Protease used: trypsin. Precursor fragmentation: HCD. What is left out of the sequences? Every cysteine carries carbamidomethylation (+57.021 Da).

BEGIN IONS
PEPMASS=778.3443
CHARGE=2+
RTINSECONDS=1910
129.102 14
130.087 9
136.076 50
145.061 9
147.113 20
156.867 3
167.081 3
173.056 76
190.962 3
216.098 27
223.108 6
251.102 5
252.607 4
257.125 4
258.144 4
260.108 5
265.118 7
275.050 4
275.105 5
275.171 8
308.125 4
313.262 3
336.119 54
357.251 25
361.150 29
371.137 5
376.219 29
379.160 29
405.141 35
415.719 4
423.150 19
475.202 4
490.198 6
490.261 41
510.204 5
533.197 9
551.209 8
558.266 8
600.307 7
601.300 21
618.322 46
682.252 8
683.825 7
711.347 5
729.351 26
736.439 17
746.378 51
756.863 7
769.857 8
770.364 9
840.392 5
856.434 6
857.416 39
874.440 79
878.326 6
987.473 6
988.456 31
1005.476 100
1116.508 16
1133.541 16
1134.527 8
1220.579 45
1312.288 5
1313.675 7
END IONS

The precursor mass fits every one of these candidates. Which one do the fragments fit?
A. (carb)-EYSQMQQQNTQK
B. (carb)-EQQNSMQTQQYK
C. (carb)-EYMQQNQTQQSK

A, (carb)-EYSQMQQQNTQK. Ion types: b and y; matched: 15 for A, 2 for B and 5 for C.

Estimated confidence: 0.99
Explained peaks:
m/z 129.102: y1-H2O
m/z 130.087: y1-NH3
m/z 136.076: imm. Y
m/z 145.061: a1
m/z 147.113: y1
m/z 173.056: b1
m/z 216.098: int SQ
m/z 223.108: int YS-CO
m/z 251.102: int YS
m/z 257.125: int QQ
m/z 258.144: y2-NH3
m/z 260.108: int QM
m/z 275.171: y2
m/z 308.125: a2
m/z 336.119: b2
m/z 361.150: int YSQ-H2O
m/z 376.219: y3
m/z 379.160: int YSQ
m/z 405.141: b3-H2O
m/z 423.150: b3
m/z 490.261: y4
m/z 510.204: int YSQM
m/z 533.197: b4-H2O
m/z 551.209: b4
m/z 558.266: y9-H2O^2+
m/z 600.307: y5-H2O
m/z 601.300: y5-NH3
m/z 618.322: y5
m/z 682.252: b5
m/z 729.351: y6-NH3
m/z 746.378: y6
m/z 856.434: y7-H2O
m/z 857.416: y7-NH3
m/z 874.440: y7
m/z 987.473: y8-H2O
m/z 988.456: y8-NH3
m/z 1005.476: y8
m/z 1116.508: y9-NH3
m/z 1133.541: y9
m/z 1220.579: y10